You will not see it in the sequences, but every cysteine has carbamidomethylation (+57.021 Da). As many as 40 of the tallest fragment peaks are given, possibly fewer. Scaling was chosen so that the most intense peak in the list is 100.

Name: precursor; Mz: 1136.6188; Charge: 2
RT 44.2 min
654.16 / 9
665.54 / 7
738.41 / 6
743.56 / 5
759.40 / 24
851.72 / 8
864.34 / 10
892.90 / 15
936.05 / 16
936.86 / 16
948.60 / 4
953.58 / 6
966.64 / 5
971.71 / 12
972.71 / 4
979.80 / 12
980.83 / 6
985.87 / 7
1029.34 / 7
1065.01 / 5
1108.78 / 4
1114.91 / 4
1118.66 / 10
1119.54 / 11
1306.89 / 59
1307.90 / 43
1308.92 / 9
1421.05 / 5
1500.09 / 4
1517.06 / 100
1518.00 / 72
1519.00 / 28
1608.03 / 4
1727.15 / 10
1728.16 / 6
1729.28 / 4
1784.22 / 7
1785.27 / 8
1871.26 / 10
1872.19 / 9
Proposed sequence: SGASVSGPIPLPTEKSVYTILR (99%)
Modifications: none; Error: -10.7 ppm; Share of listed intensity explained: 78%; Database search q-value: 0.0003; Stretches of unproven order: S1-G2, P8-I9, P10-L11, P12-T13, S16-V17, Y18-T19, I20-R22
Peak assignments:
- 654.16: y11++
- 665.54: y5
- 738.41: b9-H2O
- 759.40: y13++
- 851.72: y7
- 864.34: y15++
- 892.90: y16++
- 948.60: b11-H2O
- 966.64: b11
- 979.80: y8
- 980.83: y8 13C
- 985.87: y18++
- 1029.34: y19++
- 1065.01: y20++
- 1108.78: y9
- 1306.89: y11
- 1307.90: y11 13C
- 1500.09: y13-NH3
- 1517.06: y13
- 1518.00: y13 13C
- 1608.03: b17
- 1727.15: y15
- 1728.16: y15 13C
- 1784.22: y16
- 1785.27: y16 13C
- 1871.26: y17
- 1872.19: b19

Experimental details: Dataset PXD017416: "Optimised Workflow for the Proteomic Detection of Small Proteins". The sample is from Bacillus subtilis subsp. subtilis str. 168. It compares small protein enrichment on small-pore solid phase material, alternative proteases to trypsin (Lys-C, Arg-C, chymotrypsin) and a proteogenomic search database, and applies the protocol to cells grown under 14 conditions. Conditions of this sample: strain: 168 trp+; material: cells (intracellular proteins); extract: Arg-C digest; method: LTQ Orbitrap Elite, CID. The protease used was trypsin. Frag. method: CID. Low-resolution MS/MS; allow 0.5 m/z on fragment masses.